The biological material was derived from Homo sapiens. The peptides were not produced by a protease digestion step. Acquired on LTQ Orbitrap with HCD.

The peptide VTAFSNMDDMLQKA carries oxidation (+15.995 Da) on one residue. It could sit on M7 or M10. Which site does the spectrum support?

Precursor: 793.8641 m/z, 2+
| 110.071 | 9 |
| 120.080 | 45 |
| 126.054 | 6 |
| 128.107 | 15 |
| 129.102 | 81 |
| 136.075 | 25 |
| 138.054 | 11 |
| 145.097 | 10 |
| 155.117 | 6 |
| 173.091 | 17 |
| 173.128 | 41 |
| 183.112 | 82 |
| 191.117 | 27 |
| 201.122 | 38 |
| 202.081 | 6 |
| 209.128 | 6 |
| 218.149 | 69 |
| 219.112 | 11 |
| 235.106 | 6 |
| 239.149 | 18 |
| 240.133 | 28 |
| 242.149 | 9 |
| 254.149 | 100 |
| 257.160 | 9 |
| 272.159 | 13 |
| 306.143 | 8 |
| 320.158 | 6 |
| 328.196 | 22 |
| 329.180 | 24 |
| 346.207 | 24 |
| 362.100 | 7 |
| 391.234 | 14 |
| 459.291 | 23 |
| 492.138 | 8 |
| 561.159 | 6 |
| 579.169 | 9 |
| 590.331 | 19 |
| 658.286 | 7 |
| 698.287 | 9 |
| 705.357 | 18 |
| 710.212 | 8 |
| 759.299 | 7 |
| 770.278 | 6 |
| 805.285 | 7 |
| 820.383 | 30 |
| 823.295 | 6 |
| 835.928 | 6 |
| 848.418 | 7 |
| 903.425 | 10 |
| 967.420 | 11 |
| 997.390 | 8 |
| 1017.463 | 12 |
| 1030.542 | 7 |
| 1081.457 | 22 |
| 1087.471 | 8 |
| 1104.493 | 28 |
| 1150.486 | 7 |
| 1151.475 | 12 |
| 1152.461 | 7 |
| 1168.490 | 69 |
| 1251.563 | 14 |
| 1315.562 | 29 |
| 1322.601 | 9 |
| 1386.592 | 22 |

Putting the modification on M7 matches y5 at 590.331, y6 at 705.357 and y7 at 820.383; putting it on M10 does not. VTAFSNM(ox)DDMLQKA, with M7 as the site.

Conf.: confident
Fragment matches:
120.080	Imm-F
145.097	TA-CO internal
173.091	TA internal
173.128	a2
183.112	b2-H2O
191.117	AF-CO internal
201.122	b2
202.081	SN internal
218.149	y2
219.112	AF internal
235.106	FS internal
242.149	LQ internal
254.149	b3-H2O
257.160	QK internal
272.159	b3
306.143	AFS internal
320.158	TAF internal
328.196	y3-H2O
329.180	y3-NH3
346.207	y3
362.100	DDM internal
459.291	y4
492.138	NM(ox)DD internal
590.331	y5
658.286	y11^2+
705.357	y6
820.383	y7
903.425	y8-CH4SO
967.420	y8
997.390	b9
1017.463	y9-CH4SO
1081.457	y9
1104.493	y10-CH4SO
1150.486	y10-H2O
1151.475	y10-NH3
1168.490	y10
1251.563	y11-CH4SO
1315.562	y11
1322.601	y12-CH4SO
1386.592	y12